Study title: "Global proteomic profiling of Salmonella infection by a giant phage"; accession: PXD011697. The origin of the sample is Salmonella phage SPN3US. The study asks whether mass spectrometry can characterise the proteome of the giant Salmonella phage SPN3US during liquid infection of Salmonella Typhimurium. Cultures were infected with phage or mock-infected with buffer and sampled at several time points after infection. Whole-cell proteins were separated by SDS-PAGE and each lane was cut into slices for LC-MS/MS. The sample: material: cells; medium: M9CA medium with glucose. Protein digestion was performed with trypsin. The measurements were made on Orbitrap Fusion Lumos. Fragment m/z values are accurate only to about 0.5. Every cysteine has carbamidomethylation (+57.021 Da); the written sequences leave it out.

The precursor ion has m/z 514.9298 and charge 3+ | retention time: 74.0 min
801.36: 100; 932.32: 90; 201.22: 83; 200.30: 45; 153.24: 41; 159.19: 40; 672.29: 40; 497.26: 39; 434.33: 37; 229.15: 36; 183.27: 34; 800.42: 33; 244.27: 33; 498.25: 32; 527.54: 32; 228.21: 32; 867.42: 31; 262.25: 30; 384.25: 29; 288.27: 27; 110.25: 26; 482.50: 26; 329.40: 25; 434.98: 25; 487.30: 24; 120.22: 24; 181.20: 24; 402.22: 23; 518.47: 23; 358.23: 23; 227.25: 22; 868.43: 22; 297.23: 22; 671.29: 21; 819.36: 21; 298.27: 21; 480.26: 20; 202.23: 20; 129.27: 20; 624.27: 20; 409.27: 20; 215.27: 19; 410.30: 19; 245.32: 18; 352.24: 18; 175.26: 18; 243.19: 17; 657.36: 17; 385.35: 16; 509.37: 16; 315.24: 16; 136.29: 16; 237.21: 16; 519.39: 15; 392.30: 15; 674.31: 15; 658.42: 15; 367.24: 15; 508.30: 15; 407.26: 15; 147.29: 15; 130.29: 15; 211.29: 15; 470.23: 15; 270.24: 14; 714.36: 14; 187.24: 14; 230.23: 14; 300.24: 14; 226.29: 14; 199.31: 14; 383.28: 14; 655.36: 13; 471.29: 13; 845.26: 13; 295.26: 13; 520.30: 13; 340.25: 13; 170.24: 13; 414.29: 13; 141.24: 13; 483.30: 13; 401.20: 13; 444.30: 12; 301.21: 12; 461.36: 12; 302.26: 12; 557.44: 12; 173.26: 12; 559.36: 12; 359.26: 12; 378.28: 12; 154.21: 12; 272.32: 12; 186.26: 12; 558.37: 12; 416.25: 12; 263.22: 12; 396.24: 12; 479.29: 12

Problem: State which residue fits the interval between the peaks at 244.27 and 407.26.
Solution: The gap equals 162.99 and corresponds to tyrosine (Y), which has a residue mass of 163.06.

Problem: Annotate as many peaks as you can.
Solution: 147.29 = y1+ +K; 244.27 = y2+ +P; 407.26 = y3+ +Y; 657.36 = y5+ +HL; 867.42 = y7+ +PL; 434.33 = y7++; 527.54 = y8++ +W; 262.25 = b2+ +NM[Oxidation]; 110.25 = immonium H; 136.29 = immonium Y; 159.19 = immonium W; 868.43 = y7+ isotope

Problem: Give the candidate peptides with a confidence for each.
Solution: NM[Oxidation]DLWPLHLYPK, 99%

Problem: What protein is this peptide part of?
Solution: Uncharacterized protein (SPN3US_0061, G5DEF4), residues 425 to 436.

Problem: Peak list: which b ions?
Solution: b2.

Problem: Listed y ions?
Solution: y1, y2, y3, y5, y7 and y8.

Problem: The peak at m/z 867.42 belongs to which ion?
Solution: The signal at m/z 867.42 is annotated y7+: the last 7 residues (PLHLYPK), charge 1+.